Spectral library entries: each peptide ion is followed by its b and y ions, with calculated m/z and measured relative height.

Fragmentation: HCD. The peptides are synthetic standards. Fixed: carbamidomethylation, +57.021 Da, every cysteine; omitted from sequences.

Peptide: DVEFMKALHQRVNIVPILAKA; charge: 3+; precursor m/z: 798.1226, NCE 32
215.1026 22 b2
218.1499 51 y2
289.1870 21 y3
344.1452 27 b3
402.2711 9 y4
491.2137 16 b4
612.4079 13 y6
622.2542 4 b5
678.3481 4 b11++
711.4763 3 y7
729.9488 5 y13++
784.9037 27 b13++
786.4908 7 y14++
821.3862 8 b7
822.0094 10 y15++
841.4458 41 b14++
886.0569 9 y16++
890.9800 100 b15++
934.4703 4 b8
939.5063 24 b16++
951.5771 10 y17++
996.0484 59 b17++
1025.1113 10 y18++
1052.5905 33 b18++
1088.1090 31 b19++
1089.6326 6 y19++

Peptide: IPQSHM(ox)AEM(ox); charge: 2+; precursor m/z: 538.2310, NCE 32
166.0532 48 y1
211.1441 6 b2
295.0958 7 y2
339.2027 2 b3
355.6682 3 b6++
366.1329 6 y3
391.1867 4 b7++
433.1626 1 y7++
455.7080 5 b8++
481.6890 100 y8++
513.1683 6 y4
563.2936 3 b5
650.2272 5 y5
710.3290 4 b6
737.2593 12 y6
781.3661 5 b7
865.3179 11 y7
910.4088 9 b8
962.3706 21 y8

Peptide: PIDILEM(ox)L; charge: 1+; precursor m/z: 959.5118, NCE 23
211.1441 3 b2
279.1373 11 y2
326.1711 27 b3
408.1799 12 y3
439.2551 64 b4
521.2640 30 y4
552.3392 74 b5
634.3480 14 y5
681.3818 100 b6
749.3749 12 y6
828.4172 77 b7

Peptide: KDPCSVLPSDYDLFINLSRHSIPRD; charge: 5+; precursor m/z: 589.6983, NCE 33
134.0448 6 y1
244.1292 20 b2
344.1602 6 b6++
387.1987 19 y3
484.2570 12 y8++
500.2827 6 y4
501.2126 14 b4
540.7991 17 y9++
587.3148 12 y5
588.2446 40 b5
597.8206 63 y10++
654.3625 53 y11++
687.3130 73 b6
715.6956 24 y18+++
724.3737 15 y6
727.8968 64 y12++
784.4388 78 y13++
800.3971 9 b7
841.9523 50 y14++
923.4839 53 y15++
967.5068 5 y8
980.9974 49 y16++
1024.5134 100 y17++
1073.0398 5 y18++

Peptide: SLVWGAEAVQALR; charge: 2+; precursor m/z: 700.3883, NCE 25
175.1190 8 y1
201.1234 59 b2
288.2030 5 y2
300.1918 47 b3
359.2401 10 y3
486.2711 17 b4
487.2987 18 y4
543.2925 7 b5
550.7960 55 y10++
586.3671 19 y5
600.3302 19 y11++
614.3297 5 b6
657.4042 25 y6
743.3723 3 b7
786.4468 29 y7
814.4094 4 b8
857.4839 24 y8
913.4778 3 b9
914.5054 100 y9
1100.5847 67 y10
1199.6531 8 y11

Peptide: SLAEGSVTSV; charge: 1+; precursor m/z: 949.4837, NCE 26
201.1234 20 b2
205.1183 15 y2
272.1605 29 b3
306.1660 37 y3
401.2031 39 b4
405.2344 15 y4
458.2245 44 b5
545.2566 100 b6
549.2878 32 y6
644.3250 78 b7
678.3304 66 y7
745.3727 100 b8
749.3676 56 y8
832.4047 37 b9